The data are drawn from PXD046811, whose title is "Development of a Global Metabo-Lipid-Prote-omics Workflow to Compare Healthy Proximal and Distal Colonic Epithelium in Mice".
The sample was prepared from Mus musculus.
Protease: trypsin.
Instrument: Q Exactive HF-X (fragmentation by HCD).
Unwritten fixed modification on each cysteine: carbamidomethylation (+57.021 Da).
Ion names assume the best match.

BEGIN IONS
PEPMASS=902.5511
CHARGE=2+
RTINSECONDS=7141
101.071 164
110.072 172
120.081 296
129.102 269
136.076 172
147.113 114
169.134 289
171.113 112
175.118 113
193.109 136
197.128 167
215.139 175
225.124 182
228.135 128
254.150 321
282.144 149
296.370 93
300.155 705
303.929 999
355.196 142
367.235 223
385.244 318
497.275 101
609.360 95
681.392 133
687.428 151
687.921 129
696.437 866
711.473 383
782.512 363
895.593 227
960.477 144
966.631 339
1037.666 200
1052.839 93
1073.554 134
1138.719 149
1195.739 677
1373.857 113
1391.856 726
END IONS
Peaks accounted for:
696.44 y15 2+
1391.86 y15
300.16 b3
1195.74 y13
711.47 y7
782.51 y8
966.63 y10
254.15 int(PVG)
169.13 int(PV-CO)
129.10 y1-H2O
895.59 y9
367.24 int(GLPV)
1037.67 y11
225.12 b2-H2O
215.14 a2
197.13 int(PV)
687.43 y15-H2O 2+
1138.72 y12
282.14 b3-H2O
355.20 int(PVGT)
687.92 y15-NH3 2+
147.11 y1
1373.86 y15-H2O
171.11 int(LG)
609.36 b6
Candidates, best first:
1) ELGLPVGTAAIAPIIAAVK	99%
Modifications: none
Elemental formula: C84H146N20O23
Precursor error: +0.4 ppm
Share of listed intensity explained: 69%
Cleavages seen: 10 of 18
Protein match: Zinc phosphodiesterase ELAC protein 2 (Elac2, Q80Y81)
Residues: 257-275
Observed mass: 1803.088 Da
Order not fixed by the main ion series: E1-G3, P5-V6, P13-V18